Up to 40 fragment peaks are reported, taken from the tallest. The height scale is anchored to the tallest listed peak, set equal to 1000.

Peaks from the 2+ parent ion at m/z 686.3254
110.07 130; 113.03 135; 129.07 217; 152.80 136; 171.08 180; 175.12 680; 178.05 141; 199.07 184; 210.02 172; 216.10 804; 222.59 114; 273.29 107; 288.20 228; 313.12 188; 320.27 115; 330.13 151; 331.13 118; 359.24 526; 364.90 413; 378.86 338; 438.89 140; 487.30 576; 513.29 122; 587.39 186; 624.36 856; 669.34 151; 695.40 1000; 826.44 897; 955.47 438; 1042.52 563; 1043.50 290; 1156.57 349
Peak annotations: y1 175.12, y2 288.20, y3 359.24, y4 487.30, y5 624.36, y6 695.40, y7 826.44, y8 955.47, y9 1042.52, y10 1156.57, b2 216.10, b3 330.13, b2-NH3 199.07, b3-NH3 313.12, int(NSE) 331.13, Imm-H 110.07
Peptide call: TNNSEMAHQALR [0.99]
Calculated monoisotopic mass: 1370.6361 Da
Mass error: +0.1 ppm
Bonds covered: 10 of 11
Protein: P-type Ca(2+) transporter (SP_1551, A0A0H2UQU8)
Position in protein: 496-507
Protein's organism: Streptococcus pneumoniae
Precursor neutral mass: 1370.636 Da

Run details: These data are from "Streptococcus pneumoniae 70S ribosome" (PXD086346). The sample was taken from Streptococcus pneumoniae TIGR4. The protein sample was treated with trypsin for digestion. Measured on Q Exactive HF.